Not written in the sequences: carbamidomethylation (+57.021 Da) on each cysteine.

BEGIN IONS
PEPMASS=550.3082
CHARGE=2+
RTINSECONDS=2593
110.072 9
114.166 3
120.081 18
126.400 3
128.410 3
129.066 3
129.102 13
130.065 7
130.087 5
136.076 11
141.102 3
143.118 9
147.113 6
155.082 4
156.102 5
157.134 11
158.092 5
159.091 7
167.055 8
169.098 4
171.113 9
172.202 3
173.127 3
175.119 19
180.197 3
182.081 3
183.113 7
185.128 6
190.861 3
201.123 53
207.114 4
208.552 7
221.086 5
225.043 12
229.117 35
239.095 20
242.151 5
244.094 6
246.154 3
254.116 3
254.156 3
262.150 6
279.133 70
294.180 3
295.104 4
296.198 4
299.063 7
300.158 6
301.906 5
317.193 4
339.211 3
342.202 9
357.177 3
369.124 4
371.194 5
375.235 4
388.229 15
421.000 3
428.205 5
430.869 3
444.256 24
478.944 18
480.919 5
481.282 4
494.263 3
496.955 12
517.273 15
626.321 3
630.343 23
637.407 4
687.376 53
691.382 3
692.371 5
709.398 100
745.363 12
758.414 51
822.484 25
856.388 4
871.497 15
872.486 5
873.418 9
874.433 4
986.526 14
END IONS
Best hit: LDIAGLEAAAR
Match confidence: tentative, 50%
Alternatives: IDIAGLEAAAR (tentative, 50%)
These differ only by I and L, which have the same mass.
Peaks accounted for, taking the likeliest candidate: 175.119 is y1+, 246.154 is y2+, 317.193 is y3+, 388.229 is y4+, 517.273 is y5+, 687.376 is y7+, 758.414 is y8+, 871.497 is y9+, 986.526 is y10+, 229.117 is b2+, 342.202 is b3+, 158.092 is y1-NH3+, 371.194 is y8-NH3++, 201.123 is a2+, 242.151 is int IAG, 357.177 is int DIAG

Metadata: The proteins had been digested by trypsin. MS instrument: Q Exactive | fragmentation: HCD.